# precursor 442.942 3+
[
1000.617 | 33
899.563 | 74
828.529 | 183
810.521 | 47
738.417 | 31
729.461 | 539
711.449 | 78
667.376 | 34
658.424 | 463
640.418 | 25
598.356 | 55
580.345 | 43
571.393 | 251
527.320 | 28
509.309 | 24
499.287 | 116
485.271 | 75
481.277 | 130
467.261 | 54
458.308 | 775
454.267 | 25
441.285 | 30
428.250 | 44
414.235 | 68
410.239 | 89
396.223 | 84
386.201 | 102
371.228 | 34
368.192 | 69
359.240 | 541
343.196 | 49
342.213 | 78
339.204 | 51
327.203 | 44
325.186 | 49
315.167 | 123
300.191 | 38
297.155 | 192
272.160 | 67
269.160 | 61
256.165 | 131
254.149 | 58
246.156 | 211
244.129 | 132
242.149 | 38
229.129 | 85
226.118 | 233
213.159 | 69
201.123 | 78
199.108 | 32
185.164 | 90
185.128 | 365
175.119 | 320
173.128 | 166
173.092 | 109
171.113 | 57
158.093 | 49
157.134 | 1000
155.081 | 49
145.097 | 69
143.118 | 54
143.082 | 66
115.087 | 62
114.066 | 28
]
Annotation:
- 729.46: y6
- 899.56: y8 +GL
- 1000.62: y9 +T
- 327.20: b3 +NVI
- 428.25: b4 +T
- 485.27: b5 +G
- 598.36: b6 +L
- 410.24: b4-18
- 467.26: b5-18
- 580.35: b6-18
Ranked matches:
1. NVITGLIKPPFK	90%
Modified residues: none; Monoisotopic mass: 1325.8071 Da; Intensity explained: 12%; Taxon: Saccharomyces cerevisiae; Observed mass: 1325.804 Da

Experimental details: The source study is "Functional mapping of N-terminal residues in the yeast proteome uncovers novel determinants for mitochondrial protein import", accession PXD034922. The sample analysed here came from Saccharomyces cerevisiae. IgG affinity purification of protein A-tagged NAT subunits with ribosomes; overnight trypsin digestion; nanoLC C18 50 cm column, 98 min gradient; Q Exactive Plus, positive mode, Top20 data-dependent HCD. Experimental condition: strain: BY4741; material: cells; genotype: ARD1-protein A tagged; treatment: bait Ard1p (NatA); extract: IgG affinity purification of translating ribosomes (sel-TRAP). Protease used: trypsin. Tandem mass spectra were obtained by HCD.